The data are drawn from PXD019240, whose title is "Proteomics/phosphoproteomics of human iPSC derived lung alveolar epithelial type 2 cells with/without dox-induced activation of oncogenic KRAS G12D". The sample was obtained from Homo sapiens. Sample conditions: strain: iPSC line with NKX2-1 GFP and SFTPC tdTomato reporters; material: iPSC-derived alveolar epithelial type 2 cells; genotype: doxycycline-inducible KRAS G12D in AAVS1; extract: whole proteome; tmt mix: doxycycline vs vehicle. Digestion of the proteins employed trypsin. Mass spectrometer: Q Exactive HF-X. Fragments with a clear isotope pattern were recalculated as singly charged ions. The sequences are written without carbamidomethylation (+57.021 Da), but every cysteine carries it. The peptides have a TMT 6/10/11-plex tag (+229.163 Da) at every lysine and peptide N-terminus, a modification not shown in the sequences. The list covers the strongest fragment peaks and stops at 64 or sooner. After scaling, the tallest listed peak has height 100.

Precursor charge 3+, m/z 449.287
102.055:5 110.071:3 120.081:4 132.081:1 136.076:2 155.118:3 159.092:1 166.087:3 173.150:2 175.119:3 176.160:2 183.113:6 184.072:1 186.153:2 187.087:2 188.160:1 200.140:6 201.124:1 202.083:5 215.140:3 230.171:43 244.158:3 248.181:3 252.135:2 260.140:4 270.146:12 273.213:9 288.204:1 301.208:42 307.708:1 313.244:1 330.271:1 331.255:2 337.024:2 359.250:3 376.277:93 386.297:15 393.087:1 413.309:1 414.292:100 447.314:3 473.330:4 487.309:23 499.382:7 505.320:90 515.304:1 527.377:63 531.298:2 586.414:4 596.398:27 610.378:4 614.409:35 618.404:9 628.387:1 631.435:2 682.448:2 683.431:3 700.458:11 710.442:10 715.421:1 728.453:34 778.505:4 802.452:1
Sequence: ALLSNIEK [99%]
PTMs: only the fixed ones
Calculated mass: 1344.8382 Da
Backbone bonds with an ion: 7 of 7
Source protein: Phosphoribosyltransferase domain-containing protein 1 (PRTFDC1, Q9NRG1)
Residues whose order the peaks leave open: none
Matched peaks: immonium E at 102.055 | internal-LS-H2O at 183.113 | internal-SN-H2O at 184.072 | internal-LS at 201.124 | internal-SN at 202.083 | whole tag at 230.171 | y2-H2O++ at 244.158 | a1 at 273.213 | b1 at 301.208 | y1-NH3 at 359.250 | y1 at 376.277 | a2 at 386.297 | b2 at 414.292 | y2-H2O at 487.309 | a3 at 499.382 | y2 at 505.320 | b3 at 527.377 | a4 at 586.414 | b4-H2O at 596.398 | b4 at 614.409 | y3 at 618.404 | a5 at 700.458 | b5-H2O at 710.442 | y4-NH3 at 715.421 | b5 at 728.453 | y5-NH3 at 802.452